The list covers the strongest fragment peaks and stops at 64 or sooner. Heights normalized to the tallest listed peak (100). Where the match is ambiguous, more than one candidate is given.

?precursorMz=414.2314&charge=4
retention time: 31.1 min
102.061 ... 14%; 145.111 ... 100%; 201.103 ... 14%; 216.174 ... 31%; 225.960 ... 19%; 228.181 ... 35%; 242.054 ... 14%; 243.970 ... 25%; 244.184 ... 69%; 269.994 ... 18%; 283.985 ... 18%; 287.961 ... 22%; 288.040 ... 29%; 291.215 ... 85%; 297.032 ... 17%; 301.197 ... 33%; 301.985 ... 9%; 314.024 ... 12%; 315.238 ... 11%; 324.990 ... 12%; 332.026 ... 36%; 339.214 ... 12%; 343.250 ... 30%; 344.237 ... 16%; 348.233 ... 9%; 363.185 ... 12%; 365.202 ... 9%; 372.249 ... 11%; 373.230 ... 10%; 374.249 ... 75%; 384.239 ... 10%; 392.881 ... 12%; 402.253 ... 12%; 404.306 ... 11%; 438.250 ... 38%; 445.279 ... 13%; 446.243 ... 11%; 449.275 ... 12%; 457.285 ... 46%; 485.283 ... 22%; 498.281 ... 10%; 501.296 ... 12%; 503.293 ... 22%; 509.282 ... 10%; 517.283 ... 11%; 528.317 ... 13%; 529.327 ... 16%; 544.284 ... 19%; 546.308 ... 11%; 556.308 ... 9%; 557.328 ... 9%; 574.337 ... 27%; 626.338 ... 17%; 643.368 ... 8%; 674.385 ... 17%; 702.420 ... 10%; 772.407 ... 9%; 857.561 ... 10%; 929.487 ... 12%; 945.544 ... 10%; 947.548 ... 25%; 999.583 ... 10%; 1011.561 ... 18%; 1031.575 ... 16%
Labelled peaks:
y1 +K(+144.10): 291.215
y2 +M(+15.99): 438.250
y6: 1011.561
b2 +(+144.10)-VV: 343.250
b3 +N: 457.285
b4 +A: 528.317
y2-64: 374.249
y3-64: 503.293
b5-17: 626.338
b7-17: 999.583
Rank 1: (+144.10)-VVNADTK(+144.10)AEM(+15.99)K(+144.10), probability 99%
PTMs: an iTRAQ 4-plex tag on the N-terminus, an iTRAQ 4-plex tag on K7, oxidation on M10 and an iTRAQ 4-plex tag on K11; Elemental formula: C62[13C]9H124N17[15N]3O22S; Calculated monoisotopic mass: 1652.9133 Da; Precursor mass error: -10.1 ppm; Intensity explained: 27%; Source protein: Ketol-acid reductoisomerase (NADP(+)) (ilvC, B5EP52); Residues: 265-275; Observed mass: 1652.896 Da; Order taken from the database: V1-V2, T6-E9

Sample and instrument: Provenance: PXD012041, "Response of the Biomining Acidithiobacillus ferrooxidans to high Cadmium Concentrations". The sample originates from Acidithiobacillus ferrooxidans ATCC 53993. Experimental condition: strain: ATCC 53993; material: cells; itraq mix: control (114), adapted to 100 mM CdSO4 (115), 60 min shock in 75 mM CdSO4 (116). The proteins had been digested by trypsin. Source instrument: TripleTOF 5600.